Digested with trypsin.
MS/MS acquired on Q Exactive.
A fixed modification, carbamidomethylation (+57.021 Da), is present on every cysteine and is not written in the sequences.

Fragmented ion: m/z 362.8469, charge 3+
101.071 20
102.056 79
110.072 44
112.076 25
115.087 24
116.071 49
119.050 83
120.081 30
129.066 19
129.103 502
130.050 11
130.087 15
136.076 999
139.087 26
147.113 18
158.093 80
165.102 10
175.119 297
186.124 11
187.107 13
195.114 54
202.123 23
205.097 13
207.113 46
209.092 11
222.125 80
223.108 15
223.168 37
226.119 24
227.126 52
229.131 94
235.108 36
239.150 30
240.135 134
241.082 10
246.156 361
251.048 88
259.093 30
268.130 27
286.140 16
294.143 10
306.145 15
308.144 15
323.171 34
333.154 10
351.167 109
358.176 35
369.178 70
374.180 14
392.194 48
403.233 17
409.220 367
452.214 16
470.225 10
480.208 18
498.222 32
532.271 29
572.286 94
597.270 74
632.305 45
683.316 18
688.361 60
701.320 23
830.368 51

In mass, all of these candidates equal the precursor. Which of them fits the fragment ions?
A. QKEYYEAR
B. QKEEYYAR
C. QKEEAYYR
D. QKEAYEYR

Choice B, QKEEYYAR. The number of matched b and y ions is 5 for A, 7 for B, 5 for C and 4 for D.

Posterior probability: 99%
Peaks accounted for: 101.071 (a1), 102.056 (Imm-E), 120.081 (b2-H2O++), 136.076 (Imm-Y), 158.093 (y1-NH3), 175.119 (y1), 207.113 (int. YA-CO), 229.131 (y2-NH3), 235.108 (int. YA), 239.150 (b2-H2O), 240.135 (b2-NH3), 241.082 (int. EE-H2O), 246.156 (y2), 259.093 (int. EE), 351.167 (y5++), 369.178 (b3-NH3), 392.194 (y3-NH3), 409.220 (y3), 498.222 (b4-NH3), 572.286 (y4), 683.316 (y5-H2O), 701.320 (y5), 830.368 (y6)